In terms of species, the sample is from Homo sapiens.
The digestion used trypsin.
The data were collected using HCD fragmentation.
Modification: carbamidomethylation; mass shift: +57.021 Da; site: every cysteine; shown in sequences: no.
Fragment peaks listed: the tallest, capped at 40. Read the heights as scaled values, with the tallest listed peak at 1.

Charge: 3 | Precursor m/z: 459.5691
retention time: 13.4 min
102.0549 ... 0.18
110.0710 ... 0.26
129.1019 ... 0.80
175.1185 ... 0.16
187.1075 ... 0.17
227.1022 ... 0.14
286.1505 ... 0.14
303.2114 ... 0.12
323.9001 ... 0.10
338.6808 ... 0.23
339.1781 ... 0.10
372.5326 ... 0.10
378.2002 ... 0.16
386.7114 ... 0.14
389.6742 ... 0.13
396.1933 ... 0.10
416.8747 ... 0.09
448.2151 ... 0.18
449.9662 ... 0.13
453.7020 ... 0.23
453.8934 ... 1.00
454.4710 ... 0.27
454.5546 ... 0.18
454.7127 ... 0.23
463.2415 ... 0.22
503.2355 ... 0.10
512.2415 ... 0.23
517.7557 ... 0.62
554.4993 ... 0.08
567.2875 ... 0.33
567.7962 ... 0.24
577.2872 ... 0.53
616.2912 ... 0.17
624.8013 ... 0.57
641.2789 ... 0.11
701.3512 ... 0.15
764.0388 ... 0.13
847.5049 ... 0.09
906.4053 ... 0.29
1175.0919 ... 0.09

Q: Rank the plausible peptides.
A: KDVKN[+0.9840]DVNCKR (99%)

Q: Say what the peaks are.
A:
175.1185 → y1
227.1022 → b2-NH3
303.2114 → y2
338.6808 → y5++
396.1933 → y6++
453.7020 → y7++
453.8934 → precursor-NH3+++
463.2415 → y3
517.7557 → y8++
567.2875 → y9++
577.2872 → y4
616.2912 → y10-NH3++
624.8013 → y10++
701.3512 → b6
906.4053 → y7

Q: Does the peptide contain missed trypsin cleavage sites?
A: The number of missed sites is 3: after K1, K4 and K10.